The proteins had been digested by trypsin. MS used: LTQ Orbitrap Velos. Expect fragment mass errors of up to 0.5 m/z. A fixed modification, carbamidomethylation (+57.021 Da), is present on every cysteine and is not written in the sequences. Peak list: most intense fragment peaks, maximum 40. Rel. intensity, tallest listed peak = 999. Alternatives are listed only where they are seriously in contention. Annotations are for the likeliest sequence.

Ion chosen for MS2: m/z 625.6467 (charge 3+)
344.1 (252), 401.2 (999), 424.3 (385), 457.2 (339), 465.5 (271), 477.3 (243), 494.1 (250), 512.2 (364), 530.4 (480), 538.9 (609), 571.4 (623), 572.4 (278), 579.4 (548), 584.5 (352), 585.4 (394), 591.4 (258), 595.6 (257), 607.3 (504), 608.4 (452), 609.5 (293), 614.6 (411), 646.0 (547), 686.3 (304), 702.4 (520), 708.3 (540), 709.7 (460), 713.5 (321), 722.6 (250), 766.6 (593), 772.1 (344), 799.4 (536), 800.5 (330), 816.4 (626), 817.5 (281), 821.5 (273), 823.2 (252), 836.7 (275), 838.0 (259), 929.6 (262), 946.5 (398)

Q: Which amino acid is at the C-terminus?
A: Lysine [K].

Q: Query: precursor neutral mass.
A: It is 1873.918 Da, since (m/z − 1.00728) × 3 gives that value.

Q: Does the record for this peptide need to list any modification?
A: No, nothing to report.

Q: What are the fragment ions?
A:
* 344.1 = b3
* 424.3 = y4
* 457.2 = b4
* 465.5 = y8(2+)
* 530.4 = b9(2+)
* 538.9 = y9(2+)
* 571.4 = y5
* 572.4 = y5 M+1
* 585.4 = b5
* 595.6 = y10(2+)
* 646.0 = y11(2+)
* 686.3 = b6
* 702.4 = y6
* 766.6 = y13(2+)
* 799.4 = b7
* 800.5 = b7 M+1
* 816.4 = y7
* 817.5 = y7 M+1
* 823.2 = y14(2+)
* 836.7 = b14(2+)
* 929.6 = y8
* 946.5 = b8

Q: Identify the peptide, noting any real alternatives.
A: DDILQTLFLNMFYGGK, probability 99%

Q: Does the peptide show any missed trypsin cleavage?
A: No missed sites.

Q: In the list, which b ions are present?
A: b3, b4, b5, b6, b7, b8, b9 and b14.

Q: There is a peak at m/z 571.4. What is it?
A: Ion: y5. m/z: 571.4. Corresponds to the last 5 residues (FYGGK), charge 1+.

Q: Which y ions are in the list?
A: y4, y5, y6, y7, y8, y9, y10, y11, y13 and y14.